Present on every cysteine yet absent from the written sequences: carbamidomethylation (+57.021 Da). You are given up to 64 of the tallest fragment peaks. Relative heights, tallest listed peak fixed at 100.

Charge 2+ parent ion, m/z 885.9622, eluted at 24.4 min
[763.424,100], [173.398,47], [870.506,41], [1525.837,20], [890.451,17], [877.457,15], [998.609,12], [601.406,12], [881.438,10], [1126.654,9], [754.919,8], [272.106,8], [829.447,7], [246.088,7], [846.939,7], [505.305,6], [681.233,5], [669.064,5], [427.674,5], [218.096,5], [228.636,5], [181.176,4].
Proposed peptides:
1) NMPSGSAQKPGDVLITR: 90%
Mods: none; Calculated monoisotopic mass: 1769.9094 Da; Explained intensity: 64%; Bond coverage: 5 of 16; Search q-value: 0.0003; Protein match: Probable cytosol aminopeptidase (pepA, A0A0D8FY16); Observed mass: 1769.910 Da; Cleavage: one end was not made by the enzyme
Matched peaks:
[763.424,100] y15++, [173.398,47] unknown, [870.506,41] y8, [1525.837,20] y15, [890.451,17] unknown, [877.457,15] precursor-NH3++, [998.609,12] y9, [601.406,12] y5, [881.438,10] unknown, [1126.654,9] y10, [754.919,8] y15-NH3++, [272.106,8] unknown, [829.447,7] unknown, [246.088,7] b2, [846.939,7] unknown, [505.305,6] unknown, [681.233,5] unknown, [669.064,5] unknown, [427.674,5] unknown, [218.096,5] a2, [228.636,5] unknown, [181.176,4] unknown.

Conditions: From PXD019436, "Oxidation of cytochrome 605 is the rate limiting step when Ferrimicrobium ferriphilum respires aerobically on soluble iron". The analysed material came from Ferrimicrobium acidiphilum DSM 19497. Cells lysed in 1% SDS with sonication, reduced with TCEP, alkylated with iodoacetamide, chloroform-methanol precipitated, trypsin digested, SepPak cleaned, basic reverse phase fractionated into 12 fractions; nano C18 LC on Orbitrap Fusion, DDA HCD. The sample: run type: fraction series; strain: DSM 19497; material: cells; fraction: basic reverse phase fraction 08. Digestion: trypsin. MS2 spectra: HCD, acquired on Orbitrap Fusion.